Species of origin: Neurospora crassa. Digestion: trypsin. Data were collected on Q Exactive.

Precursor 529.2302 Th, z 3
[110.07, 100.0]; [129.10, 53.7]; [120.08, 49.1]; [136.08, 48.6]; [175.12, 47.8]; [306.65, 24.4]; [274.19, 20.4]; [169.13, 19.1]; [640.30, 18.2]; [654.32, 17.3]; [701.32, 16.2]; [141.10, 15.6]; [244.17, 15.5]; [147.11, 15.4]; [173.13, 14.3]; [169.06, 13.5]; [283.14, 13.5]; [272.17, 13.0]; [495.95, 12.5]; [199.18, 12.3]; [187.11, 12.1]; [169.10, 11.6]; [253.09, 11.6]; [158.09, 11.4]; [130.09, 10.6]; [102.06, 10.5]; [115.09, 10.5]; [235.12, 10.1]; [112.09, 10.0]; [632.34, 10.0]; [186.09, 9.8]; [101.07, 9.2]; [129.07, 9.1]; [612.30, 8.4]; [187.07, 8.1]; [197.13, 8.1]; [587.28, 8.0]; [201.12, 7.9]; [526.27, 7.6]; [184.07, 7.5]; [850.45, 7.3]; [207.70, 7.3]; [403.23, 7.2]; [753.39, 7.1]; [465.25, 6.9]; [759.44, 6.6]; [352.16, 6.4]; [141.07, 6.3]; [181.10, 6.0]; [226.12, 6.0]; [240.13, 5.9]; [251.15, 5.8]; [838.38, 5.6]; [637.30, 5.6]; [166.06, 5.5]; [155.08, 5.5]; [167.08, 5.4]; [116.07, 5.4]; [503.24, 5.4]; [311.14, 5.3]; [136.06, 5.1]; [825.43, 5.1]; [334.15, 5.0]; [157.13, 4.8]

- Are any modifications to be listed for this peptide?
  Yes. Present: phosphorylation on S9.

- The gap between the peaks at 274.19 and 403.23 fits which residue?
  Observed 129.04, residue mass 129.04, matched to glutamate (E).

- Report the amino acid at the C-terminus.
  Arginine (R).

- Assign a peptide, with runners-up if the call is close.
  GQHDVLHNS(ph)DEVR
P(correct): 0.99

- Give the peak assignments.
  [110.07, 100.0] [H immonium]; [129.10, 53.7] [none]; [120.08, 49.1] [none]; [136.08, 48.6] [none]; [175.12, 47.8] [y1]; [306.65, 24.4] [none]; [274.19, 20.4] [y2]; [169.13, 19.1] [none]; [640.30, 18.2] [none]; [654.32, 17.3] [none]; [701.32, 16.2] [y6-H3PO4]; [141.10, 15.6] [none]; [244.17, 15.5] [none]; [147.11, 15.4] [none]; [173.13, 14.3] [none]; [169.06, 13.5] [b2-NH3]; [283.14, 13.5] [none]; [272.17, 13.0] [none]; [495.95, 12.5] [none]; [199.18, 12.3] [none]; [187.11, 12.1] [none]; [169.10, 11.6] [none]; [253.09, 11.6] [none]; [158.09, 11.4] [a2]; [130.09, 10.6] [none]; [102.06, 10.5] [E immonium]; [115.09, 10.5] [none]; [235.12, 10.1] [none]; [112.09, 10.0] [R-NH3 immonium]; [632.34, 10.0] [none]; [186.09, 9.8] [b2]; [101.07, 9.2] [Q immonium]; [129.07, 9.1] [none]; [612.30, 8.4] [none]; [187.07, 8.1] [none]; [197.13, 8.1] [none]; [587.28, 8.0] [y5-H3PO4]; [201.12, 7.9] [none]; [526.27, 7.6] [none]; [184.07, 7.5] [none]; [850.45, 7.3] [none]; [207.70, 7.3] [none]; [403.23, 7.2] [y3]; [753.39, 7.1] [none]; [465.25, 6.9] [internal HDVL]; [759.44, 6.6] [none]; [352.16, 6.4] [internal HDV]; [141.07, 6.3] [none]; [181.10, 6.0] [none]; [226.12, 6.0] [none]; [240.13, 5.9] [none]; [251.15, 5.8] [none]; [838.38, 5.6] [y7-H3PO4]; [637.30, 5.6] [none]; [166.06, 5.5] [none]; [155.08, 5.5] [none]; [167.08, 5.4] [none]; [116.07, 5.4] [none]; [503.24, 5.4] [none]; [311.14, 5.3] [none]; [136.06, 5.1] [none]; [825.43, 5.1] [none]; [334.15, 5.0] [none]; [157.13, 4.8] [none]

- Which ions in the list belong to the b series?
  b2.